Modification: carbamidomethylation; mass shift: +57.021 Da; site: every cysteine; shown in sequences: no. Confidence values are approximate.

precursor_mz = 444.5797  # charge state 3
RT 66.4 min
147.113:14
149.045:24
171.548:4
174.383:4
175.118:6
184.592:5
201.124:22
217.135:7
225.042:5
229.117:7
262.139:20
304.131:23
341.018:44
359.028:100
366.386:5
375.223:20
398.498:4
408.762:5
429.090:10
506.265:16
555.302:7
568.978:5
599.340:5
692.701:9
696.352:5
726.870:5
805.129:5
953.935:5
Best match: DLKLENLMLDK (likely, 65%); or DIKLENLMLDK (unlikely, 30%)
Leucine and isoleucine cannot be told apart here.
Identified fragments (first sequence): 147.113 [y1] | 201.124 [a2] | 229.117 [b2] | 262.139 [y2] | 375.223 [y3] | 506.265 [y4] | 599.340 [b5] | 696.352 [b6-17]

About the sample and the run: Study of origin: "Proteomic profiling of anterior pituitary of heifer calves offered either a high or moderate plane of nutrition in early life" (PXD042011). The sample comes from Bos taurus. Experimental condition: material: anterior pituitary; time: 21 weeks of age. Protein digestion was performed with trypsin. Instrument = Q Exactive HF; fragmentation = HCD.